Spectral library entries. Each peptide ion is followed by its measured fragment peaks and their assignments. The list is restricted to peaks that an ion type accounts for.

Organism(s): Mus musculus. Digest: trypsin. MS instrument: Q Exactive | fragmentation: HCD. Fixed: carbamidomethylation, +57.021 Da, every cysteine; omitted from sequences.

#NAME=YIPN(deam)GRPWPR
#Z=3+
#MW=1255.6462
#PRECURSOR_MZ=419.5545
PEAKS
'112.087' '747' immonium R-NH3
'136.075' '10000' immonium Y
'158.092' '573' y1-NH3
'175.118' '3210' y1
'213.086' '430' internal PN(deam)
'249.159' '5566' a2
'255.144' '715' y2-NH3
'272.170' '558' y2
'277.153' '442' b2
'278.154' '463' y4++
'327.506' '820' y8+++
'384.716' '8940' y6++
'433.717' '577' y7-NH3++
'442.229' '5464' y7++
'482.244' '900' y8-NH3++
'490.755' '6118' y8++
'555.303' '1864' y4
'866.426' '602' y7-NH3
Confidence in the match: 99%

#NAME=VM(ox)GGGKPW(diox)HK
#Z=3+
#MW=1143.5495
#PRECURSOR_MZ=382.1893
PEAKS
'84.081' '7466' immonium K-NH3
'101.107' '476' immonium K
'110.071' '2316' immonium H
'129.102' '10000' y1-H2O
'130.086' '1769' y1-NH3
'147.112' '1807' y1
'183.112' '1318' b2-CH4SO
'243.144' '360' internal GGK
'247.109' '388' b2
'265.128' '295' b6-NH3++
'266.160' '1213' y2-H2O
'284.171' '1504' y2
'300.149' '535' y4++
'421.219' '473' y7++
'449.729' '1495' y8++
'453.187' '1158' internal PW(diox)H
'485.212' '668' y3-NH3
'491.247' '1171' y9-CH4SO++
'502.238' '428' y3
'523.246' '635' y9++
'581.281' '1681' y4-H2O
'599.291' '3779' y4
'841.428' '294' y7
'898.448' '308' y8
Confidence in the match: 90%